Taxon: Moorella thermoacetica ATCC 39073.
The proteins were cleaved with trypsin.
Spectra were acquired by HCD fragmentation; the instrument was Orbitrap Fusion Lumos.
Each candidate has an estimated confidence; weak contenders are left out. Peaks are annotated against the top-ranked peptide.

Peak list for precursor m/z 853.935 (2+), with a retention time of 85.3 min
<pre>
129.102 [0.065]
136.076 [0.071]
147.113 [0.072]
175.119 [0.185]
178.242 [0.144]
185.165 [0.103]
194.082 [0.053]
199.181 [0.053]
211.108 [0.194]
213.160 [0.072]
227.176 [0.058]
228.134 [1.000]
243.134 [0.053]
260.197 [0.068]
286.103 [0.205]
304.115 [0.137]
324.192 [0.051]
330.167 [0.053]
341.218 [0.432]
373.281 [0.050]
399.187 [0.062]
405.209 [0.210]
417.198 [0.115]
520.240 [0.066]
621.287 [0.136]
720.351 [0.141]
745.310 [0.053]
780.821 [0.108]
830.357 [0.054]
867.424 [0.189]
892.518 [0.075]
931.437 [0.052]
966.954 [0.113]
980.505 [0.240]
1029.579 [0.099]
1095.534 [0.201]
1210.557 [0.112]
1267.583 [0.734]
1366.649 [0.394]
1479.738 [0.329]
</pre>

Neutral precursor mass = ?
From (m/z − 1.00728) × 2 we get 1705.855 Da.

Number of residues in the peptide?
15 residues long.

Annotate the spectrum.
175.119 = y1 +R, 405.209 = y3 +TE, 520.240 = y4 +N(+0.98), 621.287 = y5 +T, 720.351 = y6 +V, 867.424 = y7 +F, 980.505 = y8 +L, 1095.534 = y9 +D, 1210.557 = y10 +D, 1267.583 = y11 +G, 1366.649 = y12 +V, 1479.738 = y13 +L, 228.134 = b2 +VQ, 341.218 = b3 +L, 211.108 = b2-NH3, 324.192 = b3-NH3, 185.165 = internal LV-CO, 213.160 = internal LV, 417.198 = internal VTN(+0.98)T

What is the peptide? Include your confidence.
VQLVGDDLFVTN(+0.98)TER
Estimated confidence: 99%
Not ruled out: -

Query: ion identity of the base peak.
The ion b2 accounts for m/z 228.134: the first 2 residues (VQ), charge 1+.

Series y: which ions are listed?
y1, y3, y4, y5, y6, y7, y8, y9, y10, y11, y12 and y13.

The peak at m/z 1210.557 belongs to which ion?
For m/z 1210.557, the assignment is y10: the last 10 residues (DDLFVTNTER), charge 1+.

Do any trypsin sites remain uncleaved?
Zero missed sites.